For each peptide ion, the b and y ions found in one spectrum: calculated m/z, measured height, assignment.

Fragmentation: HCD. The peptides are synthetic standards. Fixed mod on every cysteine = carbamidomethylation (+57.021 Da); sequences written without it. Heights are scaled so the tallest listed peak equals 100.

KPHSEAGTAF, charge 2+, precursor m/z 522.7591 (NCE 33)
- 166.0863 100 <y1>
- 226.1550 21 <b2>
- 237.1234 36 <y2>
- 404.7010 22 <b8++>
- 440.2196 12 <b9++>
- 650.3256 6 <b6>
- 707.3471 20 <b7>
- 808.3948 47 <b8>
- 879.4319 37 <b9>

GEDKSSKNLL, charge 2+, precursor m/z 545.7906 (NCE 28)
- 132.1019 22 <y1>
- 187.0713 55 <b2>
- 245.1860 46 <y2>
- 302.0983 19 <b3>
- 359.2289 8 <y3>
- 366.6798 7 <b7++>
- 395.2451 23 <y7++>
- 423.7012 41 <b8++>
- 430.1932 14 <b4>
- 452.7585 100 <y8++>
- 480.2433 93 <b9++>
- 487.3239 9 <y4>
- 517.2253 10 <b5>
- 574.3559 23 <y5>
- 604.2573 16 <b6>
- 661.3879 75 <y6>
- 732.3522 63 <b7>
- 789.4828 18 <y7>
- 846.3952 38 <b8>
- 904.5098 31 <y8>
- 959.4792 14 <b9>

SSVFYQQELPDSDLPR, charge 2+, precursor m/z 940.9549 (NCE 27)
- 175.0713 1 <b2>
- 175.1190 4 <y1>
- 272.1717 18 <y2>
- 274.1397 14 <b3>
- 385.2558 10 <y3>
- 421.2082 11 <b4>
- 500.2827 3 <y4>
- 584.2715 4 <b5>
- 587.3148 11 <y5>
- 649.3228 3 <y11++>
- 702.3417 4 <y6>
- 712.3301 4 <b6>
- 730.8544 1 <y12++>
- 799.3945 100 <y7>
- 804.3887 2 <y13++>
- 840.3887 4 <b7>
- 912.4785 30 <y8>
- 969.4312 7 <b8>
- 1041.5211 25 <y9>
- 1082.5153 5 <b9>
- 1169.5797 27 <y10>
- 1297.6383 21 <y11>
- 1460.7015 18 <y12>
- 1607.7700 6 <y13>

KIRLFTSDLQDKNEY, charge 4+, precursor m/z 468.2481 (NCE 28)
- 182.0812 43 <y1>
- 329.7236 1 <b5++>
- 380.2474 3 <b6++>
- 398.2874 1 <b3>
- 398.6772 1 <y6++>
- 423.7634 4 <b7++>
- 425.1667 1 <y3>
- 481.2769 100 <b8++>
- 520.6229 4 <b13+++>
- 537.8190 31 <b9++>
- 553.2617 4 <y4>
- 563.6370 12 <b14+++>
- 601.8482 6 <b10++>
- 658.4399 2 <b5>
- 659.3617 9 <b11++>
- 668.2886 22 <y5>
- 723.4092 5 <b12++>
- 796.3472 3 <y6>
- 961.5466 7 <b8>

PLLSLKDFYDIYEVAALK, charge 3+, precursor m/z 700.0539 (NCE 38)
- 147.1128 35 <y1>
- 211.1441 100 <b2>
- 260.1969 27 <y2>
- 324.2282 23 <b3>
- 331.2340 32 <y3>
- 402.2711 41 <y4>
- 411.2602 16 <b4>
- 501.3395 33 <y5>
- 630.3821 30 <y6>
- 793.4454 56 <y7>
- 1021.5565 23 <y9>
- 1192.6249 30 <b10>

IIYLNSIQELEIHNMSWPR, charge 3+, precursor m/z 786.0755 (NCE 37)
- 175.1190 17 <y1>
- 227.1754 100 <b2>
- 272.1717 46 <y2>
- 390.2387 28 <b3>
- 458.2510 15 <y3>
- 464.2163 12 <y7++>
- 503.3228 2 <b4>
- 520.7584 5 <y8++>
- 545.2831 27 <y4>
- 641.8217 6 <y10++>
- 676.3235 30 <y5>
- 706.3430 4 <y11++>
- 770.3723 6 <y12++>
- 790.3665 66 <y6>
- 870.4303 4 <y14++>
- 927.4254 100 <y7>
- 1040.5094 53 <y8>
- 1065.5255 4 <y17++>
- 1169.5520 57 <y9>
- 1282.6361 41 <y10>
- 1411.6787 37 <y11>
- 1539.7373 32 <y12>
- 1652.8213 5 <y13>
- 1739.8534 3 <y14>

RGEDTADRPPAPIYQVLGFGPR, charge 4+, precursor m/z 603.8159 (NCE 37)
- 175.1190 14 <y1>
- 272.1717 6 <y2>
- 329.1932 15 <y3>
- 451.2097 5 <b8++>
- 458.1994 15 <b4>
- 476.2616 16 <y4>
- 499.7361 3 <b9++>
- 533.2831 100 <y5>
- 559.2471 2 <b5>
- 583.7811 93 <b11++>
- 632.3074 7 <b12++>
- 646.3671 76 <y6>
- 688.8495 95 <b13++>
- 745.3111 7 <b7>
- 745.4355 36 <y7>
- 770.3812 44 <b14++>
- 834.4105 63 <b15++>
- 873.4941 16 <y8>
- 883.9446 13 <b16++>
- 968.9974 4 <b18++>
- 1036.5575 6 <y9>

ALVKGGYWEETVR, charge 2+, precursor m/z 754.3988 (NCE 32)
- 175.1190 6 <y1>
- 185.1284 32 <b2>
- 284.1969 6 <b3>
- 375.2350 4 <y3>
- 412.2918 1 <b4>
- 469.3133 4 <b5>
- 504.2776 6 <y4>
- 526.3348 2 <b6>
- 612.8040 55 <y10++>
- 633.3203 6 <y5>
- 662.3383 20 <y11++>
- 689.3981 2 <b7>
- 718.8802 3 <y12++>
- 819.3995 14 <y6>
- 875.4774 1 <b8>
- 982.4629 7 <y7>
- 1004.5200 1 <b9>
- 1039.4844 19 <y8>
- 1096.5059 100 <y9>
- 1133.5626 1 <b10>
- 1224.6007 32 <y10>
- 1234.6102 1 <b11>
- 1323.6692 8 <y11>
- 1333.6787 1 <b12>

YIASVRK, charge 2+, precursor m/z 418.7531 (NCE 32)
- 147.1128 16 <y1>
- 245.1608 1 <y4++>
- 277.1547 10 <b2>
- 280.6794 2 <y5++>
- 303.2139 1 <y2>
- 337.2214 2 <y6++>
- 402.2823 1 <y3>
- 489.3144 12 <y4>
- 560.3515 100 <y5>
- 673.4355 12 <y6>

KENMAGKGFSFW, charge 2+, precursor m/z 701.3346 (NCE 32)
- 205.0972 100 <y1>
- 258.1448 17 <b2>
- 352.1656 55 <y2>
- 372.1878 14 <b3>
- 439.1976 14 <y3>
- 503.2282 18 <b4>
- 525.7555 9 <b10++>
- 574.2654 26 <b5>
- 599.2897 20 <b11++>
- 631.2868 17 <b6>
- 759.3818 38 <b7>
- 771.3824 15 <y6>
- 816.4033 9 <b8>
- 828.4039 41 <y7>
- 899.4410 50 <y8>
- 963.4717 29 <b9>
- 1030.4814 20 <y9>
- 1050.5037 41 <b10>
- 1144.5244 42 <y10>
- 1197.5721 26 <b11>
- 1273.5670 23 <y11>